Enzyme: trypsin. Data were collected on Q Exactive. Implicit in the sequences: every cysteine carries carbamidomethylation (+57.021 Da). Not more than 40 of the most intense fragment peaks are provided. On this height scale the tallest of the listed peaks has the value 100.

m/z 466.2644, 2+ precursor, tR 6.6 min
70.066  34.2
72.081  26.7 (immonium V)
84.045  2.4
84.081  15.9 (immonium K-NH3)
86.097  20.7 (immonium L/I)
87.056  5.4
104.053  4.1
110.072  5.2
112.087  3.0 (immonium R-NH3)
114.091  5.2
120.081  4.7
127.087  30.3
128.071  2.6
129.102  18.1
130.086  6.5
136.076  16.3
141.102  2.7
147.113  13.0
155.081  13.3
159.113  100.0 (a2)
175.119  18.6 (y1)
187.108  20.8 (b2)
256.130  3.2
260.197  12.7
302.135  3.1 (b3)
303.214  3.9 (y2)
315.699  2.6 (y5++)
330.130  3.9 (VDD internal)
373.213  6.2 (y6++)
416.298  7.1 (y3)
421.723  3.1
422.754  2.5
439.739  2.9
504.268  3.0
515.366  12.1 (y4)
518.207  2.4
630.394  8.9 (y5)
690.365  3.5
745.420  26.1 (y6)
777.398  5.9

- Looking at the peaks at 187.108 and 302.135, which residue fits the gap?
  Observed difference: 115.027. Matching residue: aspartate (D). Residue mass: 115.027.

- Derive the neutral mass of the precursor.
  Evaluating 2 × (m/z − 1.00728) gives 930.514 Da.

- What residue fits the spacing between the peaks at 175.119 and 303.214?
  Gap 128.095: lysine (K), residue mass 128.095.

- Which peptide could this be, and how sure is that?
  SVDDVIKR
Posterior probability: 99%

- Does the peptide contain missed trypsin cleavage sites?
  The peptide has 1, after K7.

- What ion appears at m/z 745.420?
  mz=745.420; ion=y6; description=the last 6 residues (DDVIKR), charge 1+

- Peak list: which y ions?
  y1, y2, y3, y4, y5 and y6.